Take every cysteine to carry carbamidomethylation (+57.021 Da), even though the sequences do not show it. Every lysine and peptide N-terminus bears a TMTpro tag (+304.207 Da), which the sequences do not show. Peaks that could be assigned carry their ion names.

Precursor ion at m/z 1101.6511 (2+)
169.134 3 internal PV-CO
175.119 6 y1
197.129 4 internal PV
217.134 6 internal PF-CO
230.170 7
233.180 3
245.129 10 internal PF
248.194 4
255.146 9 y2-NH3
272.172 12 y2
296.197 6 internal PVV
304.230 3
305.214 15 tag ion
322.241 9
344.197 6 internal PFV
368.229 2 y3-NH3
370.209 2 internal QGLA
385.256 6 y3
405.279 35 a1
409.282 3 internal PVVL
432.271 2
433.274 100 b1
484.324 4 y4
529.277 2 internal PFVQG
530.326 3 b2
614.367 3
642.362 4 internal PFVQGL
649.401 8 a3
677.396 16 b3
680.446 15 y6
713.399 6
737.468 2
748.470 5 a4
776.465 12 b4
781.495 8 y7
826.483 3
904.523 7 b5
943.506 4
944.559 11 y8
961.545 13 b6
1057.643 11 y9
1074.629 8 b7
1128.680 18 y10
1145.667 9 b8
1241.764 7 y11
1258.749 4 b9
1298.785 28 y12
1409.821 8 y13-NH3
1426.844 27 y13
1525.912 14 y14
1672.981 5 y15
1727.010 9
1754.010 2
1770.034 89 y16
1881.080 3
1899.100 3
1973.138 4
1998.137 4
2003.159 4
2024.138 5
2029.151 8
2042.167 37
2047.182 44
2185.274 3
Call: QPFVQGLALYTPVVLPR, probability 0.99
Elemental formula: C99[13C]7H169N23[15N]2O25
Share of listed intensity explained: 77%
Source protein: Angiotensinogen (AGT, P01019)
Neutral mass: 2201.288 Da
Order not shown by the fragments: P12-V13

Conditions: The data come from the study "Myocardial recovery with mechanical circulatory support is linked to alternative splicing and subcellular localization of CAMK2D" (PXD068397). Sampled organism(s): Homo sapiens. The protease here was trypsin. Instrument | Q Exactive HF-X. Peaks come from MaxQuant's processed lists, in which most multiply charged fragments are given as 1+.